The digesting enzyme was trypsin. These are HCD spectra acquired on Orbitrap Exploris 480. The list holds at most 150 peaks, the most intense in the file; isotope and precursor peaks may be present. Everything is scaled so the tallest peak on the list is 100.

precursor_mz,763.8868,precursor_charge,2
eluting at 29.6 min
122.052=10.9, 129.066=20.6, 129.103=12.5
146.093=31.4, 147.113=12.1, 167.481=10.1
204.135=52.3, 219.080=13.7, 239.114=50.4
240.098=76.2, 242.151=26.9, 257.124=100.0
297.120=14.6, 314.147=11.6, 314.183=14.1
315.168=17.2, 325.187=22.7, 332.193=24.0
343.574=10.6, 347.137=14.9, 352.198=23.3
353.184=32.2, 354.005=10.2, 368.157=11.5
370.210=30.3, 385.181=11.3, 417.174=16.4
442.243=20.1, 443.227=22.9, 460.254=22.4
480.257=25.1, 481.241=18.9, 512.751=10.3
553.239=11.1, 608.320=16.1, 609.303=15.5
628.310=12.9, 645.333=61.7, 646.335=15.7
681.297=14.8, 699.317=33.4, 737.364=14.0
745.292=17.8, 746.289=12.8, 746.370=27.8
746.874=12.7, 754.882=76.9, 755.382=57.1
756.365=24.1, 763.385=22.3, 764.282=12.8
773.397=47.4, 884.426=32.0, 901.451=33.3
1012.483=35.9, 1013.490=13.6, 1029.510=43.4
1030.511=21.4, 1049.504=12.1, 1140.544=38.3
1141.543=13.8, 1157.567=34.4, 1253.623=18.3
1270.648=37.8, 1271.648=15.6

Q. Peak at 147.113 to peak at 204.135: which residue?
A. Between the peaks lies a gap of 57.022, matching glycine (G), for which the residue mass is 57.021.

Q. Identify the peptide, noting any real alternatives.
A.
#1 QQIQQQQGQQQGK (near certain)

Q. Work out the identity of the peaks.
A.
m/z 129.103: y1-H2O
m/z 147.113: y1
m/z 204.135: y2
m/z 239.114: b2-H2O
m/z 240.098: b2-NH3
m/z 242.151: internal-QI
m/z 257.124: b2
m/z 314.147: internal-QQG
m/z 314.183: y3-H2O
m/z 315.168: y3-NH3
m/z 332.193: y3
m/z 352.198: b3-H2O
m/z 353.184: b3-NH3
m/z 370.210: b3
m/z 385.181: internal-QQQ
m/z 442.243: y4-H2O
m/z 443.227: y4-NH3
m/z 460.254: y4
m/z 480.257: b4-H2O
m/z 481.241: b4-NH3
m/z 608.320: b5-H2O
m/z 609.303: b5-NH3
m/z 628.310: y6-NH3
m/z 645.333: y6
m/z 646.335: y6 M+1
m/z 737.364: b6-NH3
m/z 754.882: p-H2O^2+
m/z 755.382: p-H2O^2+ M+1
m/z 756.365: y7-NH3
m/z 773.397: y7
m/z 884.426: y8-NH3
m/z 901.451: y8
m/z 1012.483: y9-NH3
m/z 1013.490: y9-NH3 M+1
m/z 1029.510: y9
m/z 1030.511: y9 M+1
m/z 1049.504: b9-H2O
m/z 1140.544: y10-NH3
m/z 1141.543: y10-NH3 M+1
m/z 1157.567: y10
m/z 1253.623: y11-NH3
m/z 1270.648: y11
m/z 1271.648: y11 M+1

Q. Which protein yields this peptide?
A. (rape) hypothetical protein (BnaA01g17200D, A0A078H4D8, Brassica napus), residues 130 to 142.

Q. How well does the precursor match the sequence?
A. The deviation from the calculated m/z of 763.8871 is -0.4 ppm.

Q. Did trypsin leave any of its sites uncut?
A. Zero missed sites.

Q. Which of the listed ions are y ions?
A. y1, y2, y3, y4, y6, y7, y8, y9, y10 and y11.